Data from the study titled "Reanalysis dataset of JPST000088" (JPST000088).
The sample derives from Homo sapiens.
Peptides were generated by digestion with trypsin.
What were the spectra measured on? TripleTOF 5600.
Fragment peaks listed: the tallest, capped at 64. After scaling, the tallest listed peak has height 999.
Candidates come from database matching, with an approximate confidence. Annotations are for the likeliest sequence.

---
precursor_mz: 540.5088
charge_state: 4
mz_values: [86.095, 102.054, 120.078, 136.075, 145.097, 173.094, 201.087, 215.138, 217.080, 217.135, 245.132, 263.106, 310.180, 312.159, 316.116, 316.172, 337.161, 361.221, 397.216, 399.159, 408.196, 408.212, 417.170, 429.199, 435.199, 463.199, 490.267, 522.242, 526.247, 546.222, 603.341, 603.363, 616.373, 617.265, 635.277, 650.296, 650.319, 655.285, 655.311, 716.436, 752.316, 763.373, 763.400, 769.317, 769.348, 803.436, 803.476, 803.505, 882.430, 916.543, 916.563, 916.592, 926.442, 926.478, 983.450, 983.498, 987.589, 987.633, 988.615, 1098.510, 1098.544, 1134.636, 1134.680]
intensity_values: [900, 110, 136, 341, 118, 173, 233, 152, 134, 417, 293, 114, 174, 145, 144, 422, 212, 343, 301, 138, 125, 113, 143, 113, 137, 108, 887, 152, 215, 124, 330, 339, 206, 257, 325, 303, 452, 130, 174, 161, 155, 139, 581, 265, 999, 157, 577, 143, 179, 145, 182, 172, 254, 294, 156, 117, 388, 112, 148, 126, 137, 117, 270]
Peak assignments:
immonium L/I 86.10
immonium F 120.08
immonium Y 136.08
a2 145.10
b2 173.09
y2 310.18
int. DEA 316.12
y3 397.22
b4-H2O 417.17
b4 435.20
y4 526.25
b5-H2O 546.22
b6-H2O 617.27
b6 635.28
y5 655.29
y6-NH3 752.32
y6 769.35
y7 882.43
y8 983.50
y9 1098.51
Interpretation: TAFDEAIAELDTLNEESYK, 0.99
PTMs: none | Share of listed intensity explained: 33% | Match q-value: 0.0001 | Protein match: 14-3-3 protein beta/alpha (YWHAB, P31946) | Species: Homo sapiens | Precursor neutral mass: 2158.006 Da | Order taken from the database: T1-A2, F3-D4, E5-A6, I7-L10, Y18-K19